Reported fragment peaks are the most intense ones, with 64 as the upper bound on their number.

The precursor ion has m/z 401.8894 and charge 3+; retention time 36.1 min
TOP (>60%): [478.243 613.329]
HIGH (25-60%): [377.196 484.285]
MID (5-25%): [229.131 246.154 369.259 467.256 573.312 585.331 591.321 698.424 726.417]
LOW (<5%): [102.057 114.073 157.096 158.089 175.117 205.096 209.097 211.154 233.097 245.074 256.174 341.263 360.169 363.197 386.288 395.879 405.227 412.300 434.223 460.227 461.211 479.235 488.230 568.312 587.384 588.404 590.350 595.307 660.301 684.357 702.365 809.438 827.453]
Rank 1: RVLDELTMAR
Reliability: very strong
Close rivals: none
Modifications: none | Elemental formula: C50H90N16O16S | Cleavages seen: 8 of 9 | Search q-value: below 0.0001 | Precursor neutral mass: 1202.646 Da
Marked peaks: 158.089 (y1-NH3), 175.117 (y1), 229.131 (y2-NH3), 245.074 (int(DE)), 246.154 (y2), 256.174 (b2), 341.263 (a3), 360.169 (y3-NH3), 369.259 (b3), 377.196 (y3), 395.879 (precursor-H2O+++), 405.227 (b7-H2O++), 460.227 (y4-H2O), 461.211 (y4-NH3), 467.256 (b4-NH3), 478.243 (y4), 484.285 (b4), 573.312 (y5-H2O), 585.331 (a5), 591.321 (y5), 595.307 (b5-H2O), 613.329 (b5), 702.365 (y6-H2O), 726.417 (b6), 809.438 (b7-H2O), 827.453 (b7)

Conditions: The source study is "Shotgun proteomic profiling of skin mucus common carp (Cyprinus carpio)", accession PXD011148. The sample was obtained from Cyprinus carpio. The sample: material: skin mucus; treatment: Ichthyophthirius multifiliis exposure by cohabitation; time: 1 day post-exposure; group: exposed 1 day. The enzyme used for digestion was trypsin. Acquired on TripleTOF 5600.